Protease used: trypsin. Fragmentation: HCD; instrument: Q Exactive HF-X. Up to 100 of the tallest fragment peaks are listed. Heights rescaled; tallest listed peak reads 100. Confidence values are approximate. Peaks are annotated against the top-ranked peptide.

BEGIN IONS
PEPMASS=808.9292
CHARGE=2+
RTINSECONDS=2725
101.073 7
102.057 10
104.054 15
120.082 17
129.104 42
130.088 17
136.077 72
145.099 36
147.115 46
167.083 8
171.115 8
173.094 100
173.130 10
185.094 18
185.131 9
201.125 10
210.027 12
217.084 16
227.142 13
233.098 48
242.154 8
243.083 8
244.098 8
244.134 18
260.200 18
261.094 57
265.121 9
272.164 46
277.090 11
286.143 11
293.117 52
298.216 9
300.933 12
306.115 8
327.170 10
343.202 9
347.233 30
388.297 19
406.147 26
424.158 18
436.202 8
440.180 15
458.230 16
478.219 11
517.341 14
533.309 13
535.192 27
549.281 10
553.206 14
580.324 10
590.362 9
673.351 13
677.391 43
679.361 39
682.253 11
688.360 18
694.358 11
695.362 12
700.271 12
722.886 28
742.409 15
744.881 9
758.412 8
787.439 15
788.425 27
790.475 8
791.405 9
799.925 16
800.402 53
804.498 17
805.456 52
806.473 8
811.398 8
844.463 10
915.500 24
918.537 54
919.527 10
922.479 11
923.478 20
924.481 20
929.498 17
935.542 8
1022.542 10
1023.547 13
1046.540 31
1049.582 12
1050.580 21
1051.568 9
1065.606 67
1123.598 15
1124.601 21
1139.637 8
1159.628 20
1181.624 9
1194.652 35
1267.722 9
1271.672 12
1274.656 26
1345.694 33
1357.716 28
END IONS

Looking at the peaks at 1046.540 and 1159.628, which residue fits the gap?
The gap amounts to 113.088; the matching residue is leucine or isoleucine (L/I) at residue mass 113.084.

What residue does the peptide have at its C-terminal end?
Aspartate, D.

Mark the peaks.
478.22 -> y4 | 688.36 -> y6 | 844.46 -> y7 | 915.50 -> y8 | 1046.54 -> y9 | 1159.63 -> y10 | 1274.66 -> y11 | 1345.69 -> y12 | 673.35 -> y12^2 | 722.89 -> y13^2 | 758.41 -> y14^2 | 173.09 -> b2 | 272.16 -> b3 | 343.20 -> b4 | 458.23 -> b5 | 929.50 -> b9 | 1139.64 -> b11 | 742.41 -> b14^2 | 145.10 -> a2 | 799.93 -> p-18^2 | 242.15 -> int AVA | 286.14 -> int VAD | 102.06 -> E immonium | 104.05 -> M immonium

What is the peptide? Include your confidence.
TAVADLMARPLKSED (confidence 99%)
Probable second peptide in the scan: TAATFTVIDGQQAYK (2+), giving 147.12 -> y1 | 244.13 -> b3 | 694.36 -> y6 | 805.46 -> b8 | 922.48 -> y8